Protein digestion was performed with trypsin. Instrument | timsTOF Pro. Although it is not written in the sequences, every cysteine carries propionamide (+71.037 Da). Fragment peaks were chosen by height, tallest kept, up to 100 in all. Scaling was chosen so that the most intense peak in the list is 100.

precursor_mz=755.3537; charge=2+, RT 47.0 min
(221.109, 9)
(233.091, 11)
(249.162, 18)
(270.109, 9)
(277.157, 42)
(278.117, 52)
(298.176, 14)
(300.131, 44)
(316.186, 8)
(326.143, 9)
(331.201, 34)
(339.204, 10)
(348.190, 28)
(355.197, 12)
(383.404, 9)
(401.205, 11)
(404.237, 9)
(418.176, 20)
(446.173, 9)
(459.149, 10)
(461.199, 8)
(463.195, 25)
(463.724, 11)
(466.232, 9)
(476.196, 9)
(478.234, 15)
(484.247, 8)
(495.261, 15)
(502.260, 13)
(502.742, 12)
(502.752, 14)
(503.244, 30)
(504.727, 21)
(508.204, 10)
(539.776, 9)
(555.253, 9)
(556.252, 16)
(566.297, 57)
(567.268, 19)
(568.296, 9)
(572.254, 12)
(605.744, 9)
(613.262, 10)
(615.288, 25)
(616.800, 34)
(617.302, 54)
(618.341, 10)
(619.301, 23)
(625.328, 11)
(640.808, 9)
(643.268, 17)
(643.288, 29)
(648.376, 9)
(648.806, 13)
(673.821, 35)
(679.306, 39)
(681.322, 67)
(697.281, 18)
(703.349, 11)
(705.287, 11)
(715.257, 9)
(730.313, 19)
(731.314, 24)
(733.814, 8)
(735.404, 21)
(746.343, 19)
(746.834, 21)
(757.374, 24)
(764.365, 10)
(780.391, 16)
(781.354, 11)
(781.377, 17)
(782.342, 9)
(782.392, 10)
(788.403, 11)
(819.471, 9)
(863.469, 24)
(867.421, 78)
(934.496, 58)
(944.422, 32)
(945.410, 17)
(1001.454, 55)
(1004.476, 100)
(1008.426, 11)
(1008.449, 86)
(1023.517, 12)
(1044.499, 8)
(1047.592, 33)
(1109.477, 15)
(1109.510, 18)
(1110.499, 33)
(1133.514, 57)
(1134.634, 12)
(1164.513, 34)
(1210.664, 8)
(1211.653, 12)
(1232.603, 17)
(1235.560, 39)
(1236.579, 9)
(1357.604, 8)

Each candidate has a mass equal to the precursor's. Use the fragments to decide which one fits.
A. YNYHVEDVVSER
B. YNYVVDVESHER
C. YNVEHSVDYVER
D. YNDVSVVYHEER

(C)
Matches among the b and y ions: 5 for A, 4 for B, 15 for C and 5 for D.

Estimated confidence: very high
Assigned peaks: 278.117 = b2; 502.742 = y8^2; 566.297 = y4; 567.268 = y9^2; 615.288 = a5; 616.800 = y10^2; 643.288 = b5; 673.821 = y11^2; 681.322 = y5; 730.313 = b6; 746.343 = p-H2O^2; 746.834 = p-NH3^2; 780.391 = y6; 867.421 = y7; 944.422 = b8; 1004.476 = y8; 1133.514 = y9; 1232.603 = y10